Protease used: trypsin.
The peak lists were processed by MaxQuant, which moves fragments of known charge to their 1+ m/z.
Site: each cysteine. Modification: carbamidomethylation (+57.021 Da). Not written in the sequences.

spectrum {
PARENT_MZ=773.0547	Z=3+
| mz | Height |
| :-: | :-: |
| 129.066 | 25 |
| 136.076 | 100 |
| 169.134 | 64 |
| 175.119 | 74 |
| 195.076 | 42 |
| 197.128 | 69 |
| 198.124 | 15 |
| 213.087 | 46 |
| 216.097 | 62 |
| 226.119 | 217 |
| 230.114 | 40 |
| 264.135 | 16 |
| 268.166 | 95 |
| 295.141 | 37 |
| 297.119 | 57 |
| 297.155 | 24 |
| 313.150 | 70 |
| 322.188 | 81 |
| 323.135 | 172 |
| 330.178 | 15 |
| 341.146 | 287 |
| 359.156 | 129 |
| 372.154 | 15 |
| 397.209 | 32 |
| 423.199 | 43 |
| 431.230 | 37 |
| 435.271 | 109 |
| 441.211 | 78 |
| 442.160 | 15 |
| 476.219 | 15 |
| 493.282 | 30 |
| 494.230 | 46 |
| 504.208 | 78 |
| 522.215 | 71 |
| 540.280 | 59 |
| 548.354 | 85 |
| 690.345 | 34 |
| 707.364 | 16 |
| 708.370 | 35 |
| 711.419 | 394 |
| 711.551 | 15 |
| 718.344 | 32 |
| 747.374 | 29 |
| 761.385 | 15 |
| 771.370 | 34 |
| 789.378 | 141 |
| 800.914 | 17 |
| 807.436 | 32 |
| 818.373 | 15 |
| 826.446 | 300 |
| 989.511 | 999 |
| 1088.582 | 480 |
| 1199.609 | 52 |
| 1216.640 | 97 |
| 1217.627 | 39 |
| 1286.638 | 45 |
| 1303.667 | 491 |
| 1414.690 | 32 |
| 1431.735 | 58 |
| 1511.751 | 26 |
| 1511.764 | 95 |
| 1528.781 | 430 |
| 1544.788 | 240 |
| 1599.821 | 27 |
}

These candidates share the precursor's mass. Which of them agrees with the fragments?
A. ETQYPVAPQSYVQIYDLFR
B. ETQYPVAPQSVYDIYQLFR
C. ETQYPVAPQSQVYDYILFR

ETQYPVAPQSQVYDYILFR, listed as C. The b and y ions that match come to 13 for A, 12 for B and 17 for C.

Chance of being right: 0.99
Assignments:
y1	175.119
y2	322.188
y3	435.271
y4	548.354
y5	711.419
y6	826.446
y7	989.511
y8	1088.582
y9	1216.640
y10	1303.667
y11	1431.735
y12	1528.781
y13	1599.821
b3	359.156
b4	522.215
b6	718.344
b7	789.378
y9-NH3	1199.609
y10-NH3	1286.638
y11-NH3	1414.690
y11-H2O(2+)	707.364
y12-NH3	1511.751
b2-H2O	213.087
b3-H2O	341.146
b4-H2O	504.208
b7-H2O	771.370
a6	690.345
a7	761.385
PV-CO internal	169.134
PV internal	197.128
PQ-CO internal	198.124
QS internal	216.097
PQ internal	226.119
TQ internal	230.114
PVA internal	268.166
PQS-H2O internal	295.141
APQ internal	297.155
PQS internal	313.150
YPVA internal	431.230
PQSQ internal	441.211
YDY internal	442.160
PQSQV internal	540.280
Y immonium	136.076